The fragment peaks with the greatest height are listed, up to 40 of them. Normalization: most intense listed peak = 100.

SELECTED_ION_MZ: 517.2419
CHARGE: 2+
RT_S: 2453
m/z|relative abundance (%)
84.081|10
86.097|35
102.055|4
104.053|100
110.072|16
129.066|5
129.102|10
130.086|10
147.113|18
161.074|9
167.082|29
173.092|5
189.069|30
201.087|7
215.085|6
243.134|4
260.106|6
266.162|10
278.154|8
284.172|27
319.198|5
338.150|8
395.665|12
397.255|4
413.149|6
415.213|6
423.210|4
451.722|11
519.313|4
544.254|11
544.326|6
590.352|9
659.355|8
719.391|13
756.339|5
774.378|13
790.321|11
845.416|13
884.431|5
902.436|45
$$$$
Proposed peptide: MGADDFIHK
Posterior probability: 0.99
Other candidates: none in contention
Chemical formula: C45H68N12O14S
Monoisotopic mass: 1032.4699 Da
Precursor error: -0.6 ppm
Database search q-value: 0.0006
Order not fixed by the main ion series: none
Annotation: immonium M 104.053, y8 902.436, immonium L/I 86.097, b2 189.069, y2 284.172, y1 147.113, immonium H 110.072, y6 774.378, y7 845.416, y8^2+ 451.722, y1-H2O 129.102, y2-H2O 266.162, y1-NH3 130.086, immonium K-NH3 84.081, a2 161.074, y5 659.355, b3 260.106, y4 544.326, y8-H2O 884.431, int GA 129.066, y7^2+ 423.210, y3 397.255

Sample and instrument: The analysed material came from Methylocystis hydrogenophila. Conditions of this sample: strain: SC2; material: cells. Proteolysis: trypsin. Recorded on Q Exactive.